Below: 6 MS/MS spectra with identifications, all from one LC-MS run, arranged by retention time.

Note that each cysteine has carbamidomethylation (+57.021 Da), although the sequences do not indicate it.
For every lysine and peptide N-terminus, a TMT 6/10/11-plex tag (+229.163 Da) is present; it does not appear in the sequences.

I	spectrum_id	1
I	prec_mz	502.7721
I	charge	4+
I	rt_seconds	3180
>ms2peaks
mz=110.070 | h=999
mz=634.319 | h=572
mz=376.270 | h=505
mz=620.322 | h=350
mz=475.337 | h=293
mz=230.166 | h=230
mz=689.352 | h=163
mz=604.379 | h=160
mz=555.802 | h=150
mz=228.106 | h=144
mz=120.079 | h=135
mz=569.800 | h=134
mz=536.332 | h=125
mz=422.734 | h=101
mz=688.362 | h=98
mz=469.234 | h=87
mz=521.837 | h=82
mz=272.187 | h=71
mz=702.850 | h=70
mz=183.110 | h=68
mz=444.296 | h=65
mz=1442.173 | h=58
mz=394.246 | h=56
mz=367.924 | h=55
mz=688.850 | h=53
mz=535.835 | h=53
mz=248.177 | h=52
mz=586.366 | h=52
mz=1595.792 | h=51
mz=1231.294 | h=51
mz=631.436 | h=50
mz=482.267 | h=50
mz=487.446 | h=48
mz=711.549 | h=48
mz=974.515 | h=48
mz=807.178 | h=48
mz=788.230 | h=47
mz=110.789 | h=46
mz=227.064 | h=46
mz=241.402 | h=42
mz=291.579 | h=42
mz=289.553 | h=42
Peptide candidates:
- TLEDRFFEHEVK - 0.99
Calculated monoisotopic mass: 2007.0831 Da
Intensity explained: 61%
Observed mass: 2007.059 Da
Annotated peaks: 376.27 = y1 | 475.34 = y2 | 604.38 = y3 | 444.30 = b2 | 688.36 = b4 | 422.73 = b5²⁺ | 569.80 = b7²⁺ | 634.32 = b8²⁺ | 702.85 = b9²⁺ | 586.37 = y3-H2O | 110.07 = immonium H | 120.08 = immonium F | 230.17 = whole tag

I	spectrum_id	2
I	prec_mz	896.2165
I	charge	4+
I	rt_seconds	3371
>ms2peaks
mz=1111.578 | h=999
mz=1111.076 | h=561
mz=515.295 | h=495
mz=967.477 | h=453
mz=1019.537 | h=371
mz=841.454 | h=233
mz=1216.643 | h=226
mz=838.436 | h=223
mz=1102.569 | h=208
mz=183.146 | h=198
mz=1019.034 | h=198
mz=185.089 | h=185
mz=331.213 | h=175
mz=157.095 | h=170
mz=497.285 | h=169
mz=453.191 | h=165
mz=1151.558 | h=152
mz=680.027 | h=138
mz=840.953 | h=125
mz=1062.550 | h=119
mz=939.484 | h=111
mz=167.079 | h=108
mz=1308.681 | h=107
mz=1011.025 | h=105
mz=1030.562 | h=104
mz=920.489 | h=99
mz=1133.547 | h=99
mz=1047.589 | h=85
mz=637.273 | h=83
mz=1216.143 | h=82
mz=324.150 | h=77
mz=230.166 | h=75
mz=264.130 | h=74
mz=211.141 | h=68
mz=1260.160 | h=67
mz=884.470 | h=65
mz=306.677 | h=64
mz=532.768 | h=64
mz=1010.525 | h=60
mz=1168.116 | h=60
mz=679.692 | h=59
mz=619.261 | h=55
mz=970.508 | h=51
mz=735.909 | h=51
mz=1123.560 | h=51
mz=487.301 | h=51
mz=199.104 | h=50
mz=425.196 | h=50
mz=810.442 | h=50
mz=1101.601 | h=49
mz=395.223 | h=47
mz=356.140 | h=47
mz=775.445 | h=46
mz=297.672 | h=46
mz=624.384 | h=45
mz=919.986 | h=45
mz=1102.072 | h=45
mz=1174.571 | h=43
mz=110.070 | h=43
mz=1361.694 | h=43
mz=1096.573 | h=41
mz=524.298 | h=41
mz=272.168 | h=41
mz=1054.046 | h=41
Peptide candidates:
- TPSPPEEPSPLPSPTASPNHTLAPASPAPVRPR - 0.90
Calculated monoisotopic mass: 3580.8841 Da
Intensity explained: 91%
Observed mass: 3580.837 Da
Annotated peaks: 272.17 = y2 | 624.38 = y5 | 1047.59 = y10 | 524.30 = y10²⁺ | 840.95 = y16²⁺ | 884.47 = y17²⁺ | 919.99 = y18²⁺ | 970.51 = y19²⁺ | 1019.03 = y20²⁺ | 679.69 = y20³⁺ | 1062.55 = y21²⁺ | 1111.08 = y22²⁺ | 1216.14 = y24²⁺ | 331.21 = b1 | 515.30 = b3 | 838.44 = b6 | 967.48 = b7 | 1151.56 = b9 | 1361.69 = b11 | 775.45 = y7-NH3 | 1030.56 = y10-NH3 | 1101.60 = y11-NH3 | 1010.53 = y20-NH3²⁺ | 1054.05 = y21-NH3²⁺ | 1102.07 = y22-H2O²⁺ | 1102.57 = y22-NH3²⁺ | 497.29 = b3-H2O | 1133.55 = b9-H2O | 487.30 = a3 | 810.44 = a6 | 939.48 = a7 | 1123.56 = a9 | 157.10 = int(PS-CO) | 167.08 = int(PS-H2O) | 183.15 = int(PL-CO) | 185.09 = int(PS) | 199.10 = int(PT) | 211.14 = int(PL) | 324.15 = int(PPE) | 356.14 = int(PEE) | 395.22 = int(PSPL) | 453.19 = int(PPEE) | 637.27 = int(PSPPEE) | 110.07 = immonium H | 230.17 = whole tag | 680.03 = y20³⁺ M+1 | 841.45 = y16²⁺ M+1 | 920.49 = y18²⁺ M+1 | 1011.03 = y20-NH3²⁺ M+1 | 1019.54 = y20²⁺ M+1 | 1111.58 = y22²⁺ M+1 | 1216.64 = y24²⁺ M+1

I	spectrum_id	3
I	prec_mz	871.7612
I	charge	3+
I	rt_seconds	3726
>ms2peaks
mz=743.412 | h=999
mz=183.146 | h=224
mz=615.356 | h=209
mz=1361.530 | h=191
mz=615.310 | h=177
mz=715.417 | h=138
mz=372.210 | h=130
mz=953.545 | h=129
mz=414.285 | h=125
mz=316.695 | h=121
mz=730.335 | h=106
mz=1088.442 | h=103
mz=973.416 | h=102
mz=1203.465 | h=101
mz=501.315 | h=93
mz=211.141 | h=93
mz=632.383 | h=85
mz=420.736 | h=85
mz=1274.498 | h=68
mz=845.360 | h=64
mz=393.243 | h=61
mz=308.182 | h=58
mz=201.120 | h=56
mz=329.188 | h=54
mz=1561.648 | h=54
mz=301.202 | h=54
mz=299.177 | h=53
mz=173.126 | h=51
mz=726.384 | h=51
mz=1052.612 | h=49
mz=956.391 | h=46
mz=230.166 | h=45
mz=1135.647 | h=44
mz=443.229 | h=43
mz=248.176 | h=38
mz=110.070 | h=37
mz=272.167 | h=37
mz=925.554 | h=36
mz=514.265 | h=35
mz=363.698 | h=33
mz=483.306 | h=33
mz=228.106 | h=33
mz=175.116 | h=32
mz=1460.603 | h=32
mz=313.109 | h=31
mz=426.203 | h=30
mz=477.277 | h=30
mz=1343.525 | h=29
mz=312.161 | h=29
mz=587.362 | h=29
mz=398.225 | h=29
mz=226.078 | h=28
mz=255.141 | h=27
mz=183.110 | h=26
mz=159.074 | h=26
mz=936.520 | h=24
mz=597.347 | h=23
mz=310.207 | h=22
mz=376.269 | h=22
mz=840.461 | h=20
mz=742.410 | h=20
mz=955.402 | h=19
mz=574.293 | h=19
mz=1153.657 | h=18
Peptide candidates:
- ALSNQPIVTVSADDQDDTANGPR - 0.99
Calculated monoisotopic mass: 2612.2881 Da
Intensity explained: 81%
Observed mass: 2612.262 Da
Annotated peaks: 175.12 = y1 | 272.17 = y2 | 329.19 = y3 | 443.23 = y4 | 514.27 = y5 | 615.31 = y6 | 730.34 = y7 | 845.36 = y8 | 973.42 = y9 | 1088.44 = y10 | 1203.47 = y11 | 1274.50 = y12 | 1361.53 = y13 | 1460.60 = y14 | 1561.65 = y15 | 301.20 = b1 | 414.29 = b2 | 501.32 = b3 | 615.36 = b4 | 743.41 = b5 | 840.46 = b6 | 953.55 = b7 | 1052.61 = b8 | 1153.66 = b9 | 255.14 = y2-NH3 | 312.16 = y3-NH3 | 426.20 = y4-NH3 | 955.40 = y9-H2O | 956.39 = y9-NH3 | 1343.53 = y13-H2O | 483.31 = b3-H2O | 597.35 = b4-H2O | 726.38 = b5-NH3 | 936.52 = b7-NH3 | 1135.65 = b9-H2O | 587.36 = a4 | 715.42 = a5 | 925.55 = a7 | 159.07 = int(SA) | 173.13 = int(LS-CO) | 183.11 = int(LS-H2O) | 183.15 = int(PI-CO) | 201.12 = int(LS) | 211.14 = int(PI) | 310.21 = int(PIV) | 230.17 = whole tag

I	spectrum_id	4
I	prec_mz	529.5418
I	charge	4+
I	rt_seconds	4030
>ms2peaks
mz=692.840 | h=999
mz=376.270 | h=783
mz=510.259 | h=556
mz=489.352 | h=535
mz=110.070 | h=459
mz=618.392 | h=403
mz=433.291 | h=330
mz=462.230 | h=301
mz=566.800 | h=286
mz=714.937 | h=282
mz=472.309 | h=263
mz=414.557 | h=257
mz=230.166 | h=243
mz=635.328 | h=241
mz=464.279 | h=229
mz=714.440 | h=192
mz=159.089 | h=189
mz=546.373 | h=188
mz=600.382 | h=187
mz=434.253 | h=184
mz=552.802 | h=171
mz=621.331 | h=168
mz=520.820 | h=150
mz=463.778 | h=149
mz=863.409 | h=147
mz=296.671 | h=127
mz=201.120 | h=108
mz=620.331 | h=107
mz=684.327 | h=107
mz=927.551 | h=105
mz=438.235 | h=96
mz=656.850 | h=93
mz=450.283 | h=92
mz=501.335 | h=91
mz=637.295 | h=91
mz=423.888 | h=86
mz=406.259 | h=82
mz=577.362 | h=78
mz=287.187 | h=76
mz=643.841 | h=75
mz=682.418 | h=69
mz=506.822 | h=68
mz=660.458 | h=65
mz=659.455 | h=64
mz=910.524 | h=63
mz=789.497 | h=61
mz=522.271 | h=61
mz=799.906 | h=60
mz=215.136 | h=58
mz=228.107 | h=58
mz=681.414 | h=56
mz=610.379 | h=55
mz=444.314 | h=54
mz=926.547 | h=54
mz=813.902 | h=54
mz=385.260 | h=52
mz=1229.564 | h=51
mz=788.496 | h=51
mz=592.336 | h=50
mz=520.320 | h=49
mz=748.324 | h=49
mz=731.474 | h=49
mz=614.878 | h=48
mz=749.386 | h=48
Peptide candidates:
- GFWQDRLHDIEIK - 0.99
Calculated monoisotopic mass: 2114.1679 Da
Intensity explained: 58%
Observed mass: 2114.138 Da
Annotated peaks: 376.27 = y1 | 489.35 = y2 | 618.39 = y3 | 731.47 = y4 | 287.19 = b1 | 434.25 = b2 | 620.33 = b3 | 863.41 = b5 | 510.26 = b6²⁺ | 566.80 = b7²⁺ | 635.33 = b8²⁺ | 423.89 = b8³⁺ | 692.84 = b9²⁺ | 462.23 = b9³⁺ | 749.39 = b10²⁺ | 813.90 = b11²⁺ | 600.38 = y3-H2O | 684.33 = b9-NH3²⁺ | 406.26 = a2 | 592.34 = a3 | 522.27 = int(DRLH) | 110.07 = immonium H | 159.09 = immonium W | 230.17 = whole tag

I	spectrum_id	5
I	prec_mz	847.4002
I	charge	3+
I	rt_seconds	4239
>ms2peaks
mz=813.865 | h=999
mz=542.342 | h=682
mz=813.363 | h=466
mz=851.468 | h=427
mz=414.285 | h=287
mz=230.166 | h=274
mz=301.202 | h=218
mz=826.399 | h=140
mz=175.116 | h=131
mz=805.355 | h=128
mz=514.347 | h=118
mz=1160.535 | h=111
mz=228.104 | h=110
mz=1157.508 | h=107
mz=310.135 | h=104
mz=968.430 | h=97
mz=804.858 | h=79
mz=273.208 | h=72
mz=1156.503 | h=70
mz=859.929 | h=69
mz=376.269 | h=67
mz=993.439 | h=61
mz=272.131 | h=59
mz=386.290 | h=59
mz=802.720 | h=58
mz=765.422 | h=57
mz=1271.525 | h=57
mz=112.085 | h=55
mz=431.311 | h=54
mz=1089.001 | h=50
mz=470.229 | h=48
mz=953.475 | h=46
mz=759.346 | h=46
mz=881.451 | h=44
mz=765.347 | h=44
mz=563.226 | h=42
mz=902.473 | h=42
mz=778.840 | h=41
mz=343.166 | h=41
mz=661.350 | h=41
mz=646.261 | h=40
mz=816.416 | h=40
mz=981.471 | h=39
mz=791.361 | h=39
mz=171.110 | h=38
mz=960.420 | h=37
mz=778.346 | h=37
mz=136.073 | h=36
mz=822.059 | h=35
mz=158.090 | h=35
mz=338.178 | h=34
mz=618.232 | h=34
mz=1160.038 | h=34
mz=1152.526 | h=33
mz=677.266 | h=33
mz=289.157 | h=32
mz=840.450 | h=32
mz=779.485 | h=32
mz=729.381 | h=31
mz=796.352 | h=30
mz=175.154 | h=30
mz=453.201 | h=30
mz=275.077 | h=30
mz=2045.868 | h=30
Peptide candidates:
- ALQPPDPTRDYFSLM[Oxidation]NCNR - 0.90
Calculated monoisotopic mass: 2539.2151 Da
Intensity explained: 45%
Observed mass: 2539.179 Da
Annotated peaks: 175.12 = y1 | 289.16 = y2 | 563.23 = y4 | 301.20 = b1 | 414.29 = b2 | 542.34 = b3 | 851.47 = b6 | 158.09 = y1-NH3 | 272.13 = y2-NH3 | 646.26 = y5-CH4SO | 759.35 = y6-CH4SO | 993.44 = y8-CH4SO | 1156.50 = y9-CH4SO | 1271.53 = y10-CH4SO | 273.21 = a1 | 386.29 = a2 | 514.35 = a3 | 310.14 = int(PPD) | 470.23 = int(DPTR) | 112.09 = immonium R-NH3 | 136.07 = immonium Y | 230.17 = whole tag

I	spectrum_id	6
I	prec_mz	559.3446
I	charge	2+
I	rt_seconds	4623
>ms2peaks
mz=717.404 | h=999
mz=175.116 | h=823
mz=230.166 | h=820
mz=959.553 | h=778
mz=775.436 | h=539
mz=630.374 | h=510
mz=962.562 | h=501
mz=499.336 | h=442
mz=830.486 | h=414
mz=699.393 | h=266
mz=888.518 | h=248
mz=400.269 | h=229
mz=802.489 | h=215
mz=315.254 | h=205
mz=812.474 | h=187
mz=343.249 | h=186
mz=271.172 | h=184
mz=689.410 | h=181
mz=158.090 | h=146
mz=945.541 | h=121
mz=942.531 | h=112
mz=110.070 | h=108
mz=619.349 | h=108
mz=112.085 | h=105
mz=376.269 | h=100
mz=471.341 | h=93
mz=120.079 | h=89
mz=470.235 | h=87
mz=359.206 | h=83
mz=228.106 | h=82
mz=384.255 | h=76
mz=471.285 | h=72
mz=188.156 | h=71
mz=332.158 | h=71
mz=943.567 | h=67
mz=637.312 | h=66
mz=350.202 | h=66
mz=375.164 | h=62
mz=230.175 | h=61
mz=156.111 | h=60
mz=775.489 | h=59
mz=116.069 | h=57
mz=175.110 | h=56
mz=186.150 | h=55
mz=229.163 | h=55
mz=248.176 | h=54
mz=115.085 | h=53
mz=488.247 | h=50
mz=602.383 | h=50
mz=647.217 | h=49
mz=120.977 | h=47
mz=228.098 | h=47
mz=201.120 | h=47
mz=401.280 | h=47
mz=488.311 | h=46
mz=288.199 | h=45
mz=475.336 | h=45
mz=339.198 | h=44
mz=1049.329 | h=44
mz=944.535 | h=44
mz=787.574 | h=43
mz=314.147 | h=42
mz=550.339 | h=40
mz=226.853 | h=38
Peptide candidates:
- IGVMSLIR - 0.99
Calculated monoisotopic mass: 1116.6892 Da
Intensity explained: 68%
Observed mass: 1116.675 Da
Annotated peaks: 175.12 = y1 | 288.20 = y2 | 401.28 = y3 | 488.31 = y4 | 619.35 = y5 | 775.44 = y7 | 343.25 = b1 | 400.27 = b2 | 499.34 = b3 | 630.37 = b4 | 717.40 = b5 | 830.49 = b6 | 943.57 = b7 | 158.09 = y1-NH3 | 271.17 = y2-NH3 | 384.26 = y3-NH3 | 471.29 = y4-NH3 | 699.39 = b5-H2O | 812.47 = b6-H2O | 315.25 = a1 | 471.34 = a3 | 602.38 = a4 | 689.41 = a5 | 802.49 = a6 | 550.34 = precursor-H2O²⁺ | 201.12 = int(SL) | 314.15 = int(MSL-H2O) | 332.16 = int(MSL) | 375.16 = int(GVMS) | 112.09 = immonium R-NH3 | 230.17 = whole tag

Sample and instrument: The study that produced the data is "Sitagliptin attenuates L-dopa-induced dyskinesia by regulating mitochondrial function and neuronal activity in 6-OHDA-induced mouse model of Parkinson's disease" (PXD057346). The sample analysed here came from Mus musculus. Experimental condition: run type: fraction series; material: striatum; mixed conditions: vehicle + L-dopa and sitagliptin + L-dopa; fraction: fraction 07. Proteolysis was carried out with trypsin. Note that the data were acquired on Orbitrap Exploris 240 with HCD fragmentation.